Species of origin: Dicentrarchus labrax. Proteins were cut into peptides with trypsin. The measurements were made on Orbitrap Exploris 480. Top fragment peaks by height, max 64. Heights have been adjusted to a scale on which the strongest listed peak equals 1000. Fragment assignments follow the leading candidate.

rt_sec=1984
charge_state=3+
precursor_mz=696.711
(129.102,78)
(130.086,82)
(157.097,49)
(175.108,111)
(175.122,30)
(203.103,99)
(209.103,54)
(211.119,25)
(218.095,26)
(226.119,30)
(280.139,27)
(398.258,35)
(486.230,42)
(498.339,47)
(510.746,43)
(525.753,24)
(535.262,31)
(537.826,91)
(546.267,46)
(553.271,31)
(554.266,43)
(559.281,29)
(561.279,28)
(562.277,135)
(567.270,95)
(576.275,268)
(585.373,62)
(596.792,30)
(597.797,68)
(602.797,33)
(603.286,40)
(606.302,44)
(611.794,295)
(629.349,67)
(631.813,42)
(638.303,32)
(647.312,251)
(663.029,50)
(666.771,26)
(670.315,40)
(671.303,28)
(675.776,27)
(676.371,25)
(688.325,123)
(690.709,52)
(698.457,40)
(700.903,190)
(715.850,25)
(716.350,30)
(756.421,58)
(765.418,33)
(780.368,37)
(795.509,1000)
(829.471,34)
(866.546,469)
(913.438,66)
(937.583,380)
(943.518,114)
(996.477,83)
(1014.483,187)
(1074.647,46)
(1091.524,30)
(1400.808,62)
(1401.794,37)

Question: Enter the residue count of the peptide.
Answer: It contains 21 residues.

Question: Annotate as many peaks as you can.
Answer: y4 498.339; y5 +S 585.373; y6 +L 698.457; y7 +P 795.509; y7^2 398.258; y8 +A 866.546; y9 +A 937.583; y10 +H 1074.647; y10^2 537.826; y14 1400.808; y14^2 700.903; y15^2 +E 765.418; y16^2 +K 829.471; y19^2 +GGN 943.518; y19^3 629.349; y20^3 +T 663.029; b2 +TT 203.103; b6 559.281; b7 +E 688.325; b10 +PGA 913.438; b11 +T 1014.483; b12^2 +H 576.275; b13^2 +A 611.794; b14^2 +A 647.312; y15-H2O^2 756.421; b7-H2O 670.315; b7-NH3 671.303; b11-H2O 996.477; b12-H2O^2 567.270; b13-NH3^2 603.286; b14-H2O^2 638.303; a2 175.108; precursor-H2O^3 690.709; int(HA) 209.103; int(PGA) 226.119; int(HAA) 280.139; int(PGATHA) 535.262

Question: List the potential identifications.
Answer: TTGGNKEPGATHAAPLSPILR
Probability correct: 99%